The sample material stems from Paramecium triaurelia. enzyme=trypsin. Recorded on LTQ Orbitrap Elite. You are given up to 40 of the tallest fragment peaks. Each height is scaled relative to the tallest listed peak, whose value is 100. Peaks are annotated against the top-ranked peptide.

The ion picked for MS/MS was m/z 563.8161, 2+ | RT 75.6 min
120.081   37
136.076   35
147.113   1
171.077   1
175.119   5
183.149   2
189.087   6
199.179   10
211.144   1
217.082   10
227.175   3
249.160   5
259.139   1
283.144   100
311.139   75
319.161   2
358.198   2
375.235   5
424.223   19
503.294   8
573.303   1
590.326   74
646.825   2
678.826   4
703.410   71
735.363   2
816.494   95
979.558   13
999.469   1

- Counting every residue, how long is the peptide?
  Number of residues: 9.

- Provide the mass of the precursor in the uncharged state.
  1125.618 Da, which is the difference m/z − 1.00728 multiplied by 2.

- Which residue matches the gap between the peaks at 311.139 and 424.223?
  That is a gap of 113.084, so it matches leucine or isoleucine (L/I) (residue mass 113.084).

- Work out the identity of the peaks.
  175.119 = y1 | 375.235 = y3 | 503.294 = y4 | 590.326 = y5 | 703.410 = y6 | 816.494 = y7 | 979.558 = y8 | 311.139 = b2 | 424.223 = b3 | 573.303 = y5-NH3 | 283.144 = a2 | 199.179 = int. LI-CO | 227.175 = int. LI | 120.081 = imm(F) | 136.076 = imm(Y)

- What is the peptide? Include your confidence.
  1. FYLISQLSR: 0.99

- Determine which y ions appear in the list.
  y1, y3, y4, y5, y6, y7 and y8.

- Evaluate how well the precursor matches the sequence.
  theoretical_mz=563.8164; error=-0.5 ppm.